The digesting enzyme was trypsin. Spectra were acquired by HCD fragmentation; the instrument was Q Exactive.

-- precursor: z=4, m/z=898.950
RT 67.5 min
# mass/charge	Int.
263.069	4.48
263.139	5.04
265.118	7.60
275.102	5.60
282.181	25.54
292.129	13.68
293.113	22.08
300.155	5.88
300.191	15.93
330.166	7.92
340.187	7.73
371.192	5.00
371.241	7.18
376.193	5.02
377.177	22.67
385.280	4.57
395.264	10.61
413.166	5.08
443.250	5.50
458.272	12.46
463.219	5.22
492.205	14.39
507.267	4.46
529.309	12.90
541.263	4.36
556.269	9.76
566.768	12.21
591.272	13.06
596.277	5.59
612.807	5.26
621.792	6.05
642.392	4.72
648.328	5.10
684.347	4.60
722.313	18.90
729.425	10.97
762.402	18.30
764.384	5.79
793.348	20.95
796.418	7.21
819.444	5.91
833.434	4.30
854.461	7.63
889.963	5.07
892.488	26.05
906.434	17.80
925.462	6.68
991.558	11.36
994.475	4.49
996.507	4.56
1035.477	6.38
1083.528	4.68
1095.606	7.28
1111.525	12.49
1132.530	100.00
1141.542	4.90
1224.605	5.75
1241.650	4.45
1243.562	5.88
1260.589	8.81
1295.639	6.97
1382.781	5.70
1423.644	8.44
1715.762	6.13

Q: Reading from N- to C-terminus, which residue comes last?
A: That is arginine (R).

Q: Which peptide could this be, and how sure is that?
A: IVSLPDAEKAAIEADLAAVYEYQPELAMVDSDR
Probability correct: 0.99

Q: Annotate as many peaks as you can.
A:
1132.53: y10
282.18: b3-H2O
377.18: y3
293.11: internal YE
793.35: y7
722.31: y6
762.40: b15 2+
906.43: y8
300.19: b3
492.21: y4
292.13: internal YQ
591.27: y5
566.77: y10 2+
395.26: b4-H2O
1260.59: y11
1423.64: y12
340.19: internal PEL
854.46: b17 2+
265.12: internal YE-CO
1095.61: b11
1035.48: y9
1715.76: y14
621.79: y11-H2O 2+
1243.56: y11-NH3
300.16: internal ADL
275.10: internal YE-H2O
463.22: internal AVYE
413.17: internal PDAE
263.14: internal VY
371.19: internal ADLA
541.26: internal PDAEK
Apparently also in the isolation window: TIDLIKEDLGQIDM[Oxidation]VVYSLASPVR, charge 3, m/z 897.81; its peaks: b3 330.17, y3 371.24, b4 443.25, y4 458.27, y5 529.31, y6 642.39, y7 729.43, y8 892.49, y9 991.56